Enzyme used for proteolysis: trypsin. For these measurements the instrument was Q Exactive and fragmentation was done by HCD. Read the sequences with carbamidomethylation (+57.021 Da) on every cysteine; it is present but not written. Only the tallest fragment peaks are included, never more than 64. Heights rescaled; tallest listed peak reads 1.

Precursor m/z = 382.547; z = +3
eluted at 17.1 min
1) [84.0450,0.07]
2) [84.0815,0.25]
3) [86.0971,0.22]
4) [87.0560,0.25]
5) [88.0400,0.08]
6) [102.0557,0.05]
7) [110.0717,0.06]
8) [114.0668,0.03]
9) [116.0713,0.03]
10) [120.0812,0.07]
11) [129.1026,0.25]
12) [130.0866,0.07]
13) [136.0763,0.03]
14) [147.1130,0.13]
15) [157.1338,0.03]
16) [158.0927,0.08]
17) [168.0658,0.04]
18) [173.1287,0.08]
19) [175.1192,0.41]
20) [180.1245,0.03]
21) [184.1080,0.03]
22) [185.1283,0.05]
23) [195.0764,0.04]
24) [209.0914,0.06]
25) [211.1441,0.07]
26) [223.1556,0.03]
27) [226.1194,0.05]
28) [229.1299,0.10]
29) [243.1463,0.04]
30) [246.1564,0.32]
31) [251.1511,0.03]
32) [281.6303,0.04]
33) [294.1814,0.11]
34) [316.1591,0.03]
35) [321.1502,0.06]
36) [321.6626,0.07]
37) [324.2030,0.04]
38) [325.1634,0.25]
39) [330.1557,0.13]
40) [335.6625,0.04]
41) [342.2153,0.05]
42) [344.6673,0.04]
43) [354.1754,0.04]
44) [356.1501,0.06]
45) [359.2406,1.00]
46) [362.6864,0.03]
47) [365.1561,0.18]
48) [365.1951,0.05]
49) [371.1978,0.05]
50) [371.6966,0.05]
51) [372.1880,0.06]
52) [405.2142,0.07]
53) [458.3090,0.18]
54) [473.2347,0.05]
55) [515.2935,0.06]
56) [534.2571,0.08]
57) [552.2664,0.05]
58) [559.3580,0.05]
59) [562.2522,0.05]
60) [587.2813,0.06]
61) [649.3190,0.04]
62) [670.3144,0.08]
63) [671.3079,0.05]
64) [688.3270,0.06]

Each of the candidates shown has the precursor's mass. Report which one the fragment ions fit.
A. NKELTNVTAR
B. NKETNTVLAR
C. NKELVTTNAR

Answer: B
Matches among the b and y ions: 4 for A, 12 for B and 4 for C.

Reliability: 98%
Assigned peaks:
  359.2406 y3
  175.1192 y1
  246.1564 y2
  87.0560 a1
  84.0815 Imm-K-17
  86.0971 Imm-L/I
  458.3090 y4
  229.1299 y2-17
  158.0927 y1-17
  670.3144 b6-18
  84.0450 Imm-E-18
  688.3270 b6
  372.1880 b3
  587.2813 b5
  226.1194 b2-17
  342.2153 y3-17
  559.3580 y5
  102.0557 Imm-E
  185.1283 int(LA)
  473.2347 b4
  243.1463 b2
  335.6625 b6-18^2+
  354.1754 b3-18
  344.6673 b6^2+
  157.1338 int(LA-28)
  180.1245 y3^2+